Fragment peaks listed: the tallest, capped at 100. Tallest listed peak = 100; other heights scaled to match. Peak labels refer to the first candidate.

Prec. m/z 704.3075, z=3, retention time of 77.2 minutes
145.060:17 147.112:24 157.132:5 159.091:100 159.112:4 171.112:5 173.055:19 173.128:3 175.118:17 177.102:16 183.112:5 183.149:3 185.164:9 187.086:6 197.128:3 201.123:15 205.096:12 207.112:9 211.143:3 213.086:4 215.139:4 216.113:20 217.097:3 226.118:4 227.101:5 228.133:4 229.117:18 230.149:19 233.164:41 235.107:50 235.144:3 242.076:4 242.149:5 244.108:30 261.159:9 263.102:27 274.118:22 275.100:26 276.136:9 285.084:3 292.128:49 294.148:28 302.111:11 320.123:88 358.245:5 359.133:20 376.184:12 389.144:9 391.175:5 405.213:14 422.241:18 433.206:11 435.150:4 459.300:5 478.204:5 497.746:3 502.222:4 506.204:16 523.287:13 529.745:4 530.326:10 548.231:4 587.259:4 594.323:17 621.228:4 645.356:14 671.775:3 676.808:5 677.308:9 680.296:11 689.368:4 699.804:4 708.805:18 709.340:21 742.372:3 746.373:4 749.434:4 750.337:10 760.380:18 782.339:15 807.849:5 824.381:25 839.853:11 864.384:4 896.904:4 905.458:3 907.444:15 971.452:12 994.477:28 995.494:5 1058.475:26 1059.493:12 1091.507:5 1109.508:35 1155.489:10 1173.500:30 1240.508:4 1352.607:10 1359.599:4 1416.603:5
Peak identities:
145.060	a2
147.112	y1
159.091	immonium W
173.055	b2
177.102	int. GF-CO
201.123	int. ID-CO
205.096	int. GF
207.112	int. SF-CO
216.113	int. GW-CO
217.097	int. SF-H2O
229.117	int. ID
230.149	y2-CH4SO
233.164	int. FI-CO
235.107	int. SF
244.108	int. GW
261.159	int. FI
263.102	int. DF
276.136	y2-H2O
292.128	a3
294.148	y2
302.111	b3-H2O
320.123	b3
358.245	y3-CH4SO
359.133	int. GWD
376.184	int. FID
389.144	int. WDS
391.175	int. FGW
405.213	y3-NH3
422.241	y3
433.206	b4
497.746	y9-CH4SO++
506.204	int. DFGW
523.287	y4
529.745	y9++
530.326	y5-CH4SO
548.231	b5
587.259	y10++
594.323	y5
645.356	y6-CH4SO
671.775	y11-NH3++
676.808	y12-CH4SO++
680.296	y11++
699.804	y12-H2O++
708.805	y12++
750.337	y13-CH4SO++
760.380	y7-CH4SO
782.339	y13++
807.849	y14-CH4SO++
824.381	y7
839.853	y14++
907.444	y8-CH4SO
971.452	y8
994.477	y9-CH4SO
1058.475	y9
1109.508	y10-CH4SO
1155.489	y10-H2O
1173.500	y10
1352.607	y12-CH4SO
1359.599	y11
1416.603	y12
ID: N(deam)GFIDFGWDSFDDATKM(ox)K (prob. 0.98)
Monoisotopic mass: 2109.8990 Da
Precursor mass error: +0.8 ppm
Cleavages seen: 15 of 17
Order taken from the database: N1-G2

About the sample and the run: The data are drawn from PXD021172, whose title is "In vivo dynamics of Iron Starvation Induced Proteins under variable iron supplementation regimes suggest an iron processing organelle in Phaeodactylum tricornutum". The biological source of the sample is Phaeodactylum tricornutum. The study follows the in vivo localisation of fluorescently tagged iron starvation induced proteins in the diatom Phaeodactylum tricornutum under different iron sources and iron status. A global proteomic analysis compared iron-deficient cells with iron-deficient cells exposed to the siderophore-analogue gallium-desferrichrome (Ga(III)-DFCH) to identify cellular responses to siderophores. Conditions of this sample: material: cells. Protease for the digest: trypsin. Analysis was carried out on Q Exactive Plus.